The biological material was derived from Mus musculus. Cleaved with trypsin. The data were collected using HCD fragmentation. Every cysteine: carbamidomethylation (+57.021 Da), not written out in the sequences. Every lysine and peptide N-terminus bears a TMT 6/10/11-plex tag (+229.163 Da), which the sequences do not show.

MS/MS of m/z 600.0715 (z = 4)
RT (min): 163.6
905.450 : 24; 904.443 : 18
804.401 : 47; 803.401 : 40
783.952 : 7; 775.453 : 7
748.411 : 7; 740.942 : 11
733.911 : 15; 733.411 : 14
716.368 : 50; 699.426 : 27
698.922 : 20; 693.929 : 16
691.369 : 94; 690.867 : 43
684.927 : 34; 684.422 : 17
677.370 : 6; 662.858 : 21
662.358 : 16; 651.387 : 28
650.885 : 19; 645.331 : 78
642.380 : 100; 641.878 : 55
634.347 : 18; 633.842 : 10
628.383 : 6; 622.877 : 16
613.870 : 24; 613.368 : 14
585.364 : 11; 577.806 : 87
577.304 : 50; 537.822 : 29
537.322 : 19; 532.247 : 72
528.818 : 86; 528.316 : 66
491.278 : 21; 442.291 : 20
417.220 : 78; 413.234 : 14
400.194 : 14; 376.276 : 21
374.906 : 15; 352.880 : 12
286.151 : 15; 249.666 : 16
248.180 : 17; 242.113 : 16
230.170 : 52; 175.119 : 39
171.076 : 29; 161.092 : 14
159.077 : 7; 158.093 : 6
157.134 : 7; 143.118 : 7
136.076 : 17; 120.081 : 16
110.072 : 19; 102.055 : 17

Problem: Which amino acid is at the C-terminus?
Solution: R, that is, arginine.

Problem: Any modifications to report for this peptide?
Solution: Yes. What should be reported: phosphorylation on S3.

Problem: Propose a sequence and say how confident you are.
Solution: GGS(+79.97)LKGDIGGLTSALDNQR
Confidence: 0.99

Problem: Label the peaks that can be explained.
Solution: 158.093 is y1-NH3; 175.119 is y1; 230.170 is cleaved tag; 286.151 is y2-NH3; 400.194 is y3-NH3; 413.234 is b3-H3PO4; 417.220 is y3; 442.291 is b5-H3PO4^2; 491.278 is b5^2; 528.316 is b7-H3PO4^2; 528.818 is b7-H3PO4^2 iso1; 532.247 is y4; 577.304 is b7^2; 613.368 is b9-H3PO4^2; 633.842 is b8^2; 641.878 is b10-H3PO4^2; 645.331 is y5; 662.358 is b9^2; 662.858 is b9^2 iso1; 690.867 is b10^2; 716.368 is y6; 803.401 is y7; 904.443 is y8

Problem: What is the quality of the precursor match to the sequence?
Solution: The calculated m/z is 600.0689, so the error is +4.3 ppm.

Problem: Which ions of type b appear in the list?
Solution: b5, b7, b8, b9 and b10.

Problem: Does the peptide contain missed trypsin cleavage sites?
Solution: 1 altogether: after K5.